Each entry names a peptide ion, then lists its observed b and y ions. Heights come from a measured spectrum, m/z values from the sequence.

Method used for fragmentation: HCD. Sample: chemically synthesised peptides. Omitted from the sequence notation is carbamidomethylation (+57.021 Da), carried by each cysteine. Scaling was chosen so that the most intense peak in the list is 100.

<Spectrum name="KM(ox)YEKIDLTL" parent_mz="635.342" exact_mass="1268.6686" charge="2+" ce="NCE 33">
<masses>132.102 233.150 276.138 346.234 405.215 439.201 462.728 519.270 568.244 569.794 696.339 702.440 809.423 831.482 924.450 994.546 1037.534 1138.581 1141.581</masses>
<heights>25 100 21 3 6 8 49 18 25 22 24 11 22 8 40 30 21 4 15</heights>
<assignment>"y1" "y2" "b2" "y3" "b6²⁺" "b3" "b7²⁺" "b8²⁺" "b4" "b9²⁺" "b5" "y6" "b6" "y7" "b7" "y8" "b8" "b9" "y9"</assignment>
</Spectrum>

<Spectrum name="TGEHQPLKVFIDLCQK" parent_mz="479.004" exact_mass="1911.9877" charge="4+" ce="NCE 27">
<masses>147.113 159.076 218.105 274.647 275.171 277.122 332.160 379.873 388.702 417.568 425.178 435.202 446.238 454.260 455.910 495.772 542.633 548.286 553.237 569.306 575.818 585.647 604.654 625.848 632.360 663.313 680.886 683.362 739.904 744.916 763.373 776.397 891.468 923.466 990.537 1022.534 1150.629</masses>
<heights>5 10 1 9 8 19 2 6 1 1 17 73 5 6 18 17 10 51 17 49 10 13 70 6 4 100 32 64 2 2 13 14 5 17 2 9 1</heights>
<assignment>"y1" "b2" "y3²⁺" "y4²⁺" "y2" "b5²⁺" "y5²⁺" "b10³⁺" "y6²⁺" "b11³⁺" "b4" "y3" "b8²⁺" "y11³⁺" "b12³⁺" "b9²⁺" "y13³⁺" "y4" "b5" "b10²⁺" "y9²⁺" "y14³⁺" "y15³⁺" "b11²⁺" "y10²⁺" "y5" "y11²⁺" "b12²⁺" "b13²⁺" "y12²⁺" "b7" "y6" "b8" "y7" "b9" "y8" "y9"</assignment>
</Spectrum>

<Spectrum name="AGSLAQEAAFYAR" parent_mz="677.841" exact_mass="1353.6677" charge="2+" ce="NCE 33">
<masses>129.066 175.119 216.098 246.156 329.182 400.219 409.219 478.235 528.278 556.288 627.325 657.320 698.362 728.357 827.405 955.463 1026.500 1109.526 1139.584 1226.616</masses>
<heights>5 21 41 11 14 9 18 1 2 28 39 1 78 1 83 95 100 2 6 2</heights>
<assignment>"b2" "y1" "b3" "y2" "b4" "b5" "y3" "y8²⁺" "b6" "y4" "y5" "b7" "y6" "b8" "y7" "y8" "y9" "b11" "y10" "y11"</assignment>
</Spectrum>

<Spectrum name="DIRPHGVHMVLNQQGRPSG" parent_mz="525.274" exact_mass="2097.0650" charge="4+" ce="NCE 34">
<masses>163.071 229.118 260.124 301.156 304.831 310.169 338.680 348.512 365.186 381.534 385.219 416.225 419.229 456.744 457.243 473.247 482.272 499.930 522.264 571.798 601.305 619.331 628.340 676.353 685.362 729.364 749.391 775.421 843.407 912.480</masses>
<heights>3 2 16 2 2 2 3 4 2 5 4 5 2 100 59 79 1 1 79 66 32 3 23 3 20 8 6 13 3 4</heights>
<assignment>"y2" "b2" "y3" "y6²⁺" "b8³⁺" "b5²⁺" "b6²⁺" "b9³⁺" "y7²⁺" "b10³⁺" "b3" "y4" "b11³⁺" "b8²⁺" "b12³⁺" "y5" "b4" "b13³⁺" "b9²⁺" "b10²⁺" "y6" "b5" "b11²⁺" "b6" "b12²⁺" "y7" "b13²⁺" "b7" "y8" "b8"</assignment>
</Spectrum>

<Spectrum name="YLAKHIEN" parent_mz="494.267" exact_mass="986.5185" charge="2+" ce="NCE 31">
<masses>133.061 262.103 277.155 412.735 428.240 512.246 613.346 640.341 711.378 726.430 824.462 855.472</masses>
<heights>31 9 36 15 11 39 14 21 100 11 27 14</heights>
<assignment>"y1" "y2" "b2" "y7²⁺" "b7²⁺" "y4" "b5" "y5" "y6" "b6" "y7" "b7"</assignment>
</Spectrum>

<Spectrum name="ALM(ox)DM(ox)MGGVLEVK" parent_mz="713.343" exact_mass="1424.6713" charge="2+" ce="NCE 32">
<masses>147.113 185.128 246.181 332.164 375.224 447.191 488.308 587.376 594.226 621.282 644.398 701.419 832.460 938.378 979.495 1094.522 1241.557</masses>
<heights>65 59 90 18 31 15 44 9 7 25 30 100 67 6 30 63 15</heights>
<assignment>"y1" "b2" "y2" "b3" "y3" "b4" "y4" "y5" "b5" "y11²⁺" "y6" "y7" "y8" "b9" "y9" "y10" "y11"</assignment>
</Spectrum>

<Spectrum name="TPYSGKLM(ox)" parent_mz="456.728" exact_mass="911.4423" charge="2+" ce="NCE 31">
<masses>166.053 199.108 279.137 357.678 362.171 374.205 406.205 407.232 449.203 464.254 551.286 714.349 747.404 811.402</masses>
<heights>10 23 20 4 3 11 69 6 2 25 100 83 5 8</heights>
<assignment>"y1" "b2" "y2" "y6²⁺" "b3" "b7²⁺" "y7²⁺" "y3" "b4" "y4" "y5" "y6" "b7" "y7"</assignment>
</Spectrum>

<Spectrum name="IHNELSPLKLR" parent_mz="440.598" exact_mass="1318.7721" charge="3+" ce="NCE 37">
<masses>175.119 208.653 247.622 251.150 265.195 288.203 313.721 347.680 357.237 365.193 413.779 416.298 478.300 494.236 529.382 603.851 607.320 626.435 694.352 713.467 826.551 955.594 1069.636</masses>
<heights>50 1 3 64 2 33 45 2 10 20 1 91 1 57 69 2 7 100 5 39 16 5 5</heights>
<assignment>"y1" "y3²⁺" "b4²⁺" "b2" "y4²⁺" "y2" "y5²⁺" "b6²⁺" "y6²⁺" "b3" "y7²⁺" "y3" "y8²⁺" "b4" "y4" "y10²⁺" "b5" "y5" "b6" "y6" "y7" "y8" "y9"</assignment>
</Spectrum>

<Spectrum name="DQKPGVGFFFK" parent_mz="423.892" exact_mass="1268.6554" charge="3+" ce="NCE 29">
<masses>147.113 221.128 244.093 294.181 294.663 323.173 372.188 372.708 441.250 449.745 513.792 526.262 588.318 625.330 645.340 682.352 744.408 801.429 829.420 898.482</masses>
<heights>24 4 18 43 15 7 2 3 70 23 41 20 22 5 100 5 5 9 2 21</heights>
<assignment>"y1" "y3²⁺" "b2" "y2" "y4²⁺" "y5²⁺" "b3" "y6²⁺" "y3" "y8²⁺" "y9²⁺" "b5" "y4" "b6" "y5" "b7" "y6" "y7" "b8" "y8"</assignment>
</Spectrum>

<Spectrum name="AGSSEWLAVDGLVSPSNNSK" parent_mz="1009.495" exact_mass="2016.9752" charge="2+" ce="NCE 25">
<masses>348.188 432.173 618.252 646.315 731.336 733.348 793.912 802.373 832.416 901.441 945.500 1002.521 1016.468 1073.490 1117.548 1186.574 1216.617 1285.642 1287.654 1372.674 1400.738 1586.817</masses>
<heights>5 5 17 66 34 100 7 32 34 29 10 46 17 10 83 22 46 27 76 15 29 10</heights>
<assignment>"y3" "b5" "b6" "y6" "b7" "y7" "y15²⁺" "b8" "y8" "b9" "y9" "y10" "b10" "b11" "y11" "b12" "y12" "b13" "y13" "b14" "y14" "y15"</assignment>
</Spectrum>